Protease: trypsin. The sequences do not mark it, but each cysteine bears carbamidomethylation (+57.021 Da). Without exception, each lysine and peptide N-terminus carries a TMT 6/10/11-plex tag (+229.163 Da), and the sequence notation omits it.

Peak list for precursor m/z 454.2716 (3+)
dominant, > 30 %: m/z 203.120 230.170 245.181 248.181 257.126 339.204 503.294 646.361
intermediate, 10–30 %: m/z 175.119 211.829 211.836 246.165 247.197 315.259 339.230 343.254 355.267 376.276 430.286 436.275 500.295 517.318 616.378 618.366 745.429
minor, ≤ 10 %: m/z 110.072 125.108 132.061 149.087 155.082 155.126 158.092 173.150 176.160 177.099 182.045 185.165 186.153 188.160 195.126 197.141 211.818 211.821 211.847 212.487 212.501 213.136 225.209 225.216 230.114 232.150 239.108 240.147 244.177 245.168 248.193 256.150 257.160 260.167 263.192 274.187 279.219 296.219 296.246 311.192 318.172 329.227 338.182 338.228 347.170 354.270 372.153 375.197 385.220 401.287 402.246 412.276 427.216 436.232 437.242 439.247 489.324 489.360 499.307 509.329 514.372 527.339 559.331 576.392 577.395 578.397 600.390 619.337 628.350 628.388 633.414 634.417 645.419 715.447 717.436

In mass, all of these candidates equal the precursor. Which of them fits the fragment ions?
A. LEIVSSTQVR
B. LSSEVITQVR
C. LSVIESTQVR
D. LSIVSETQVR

B: LSSEVITQVR. Count of matched b and y ions: 5 for A, 11 for B, 6 for C and 6 for D.

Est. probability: 0.99
Annotation: {"158.092": "y1-NH3", "175.119": "y1", "230.170": "whole tag", "257.160": "y2-NH3", "274.187": "y2", "315.259": "a1", "343.254": "b1", "385.220": "y3-NH3", "402.246": "y3", "412.276": "b2-H2O", "430.286": "b2", "489.324": "a3", "499.307": "b3-H2O", "503.294": "y4", "517.318": "b3", "616.378": "y5", "618.366": "a4", "628.350": "b4-H2O", "646.361": "b4", "715.447": "y6", "717.436": "a5", "745.429": "b5"}
Another precursor seems to contribute: IPSTPGSLK (3+), giving y1 376.276, y2 489.360, b3 527.339, y3 576.392, b4 628.388, y4 633.414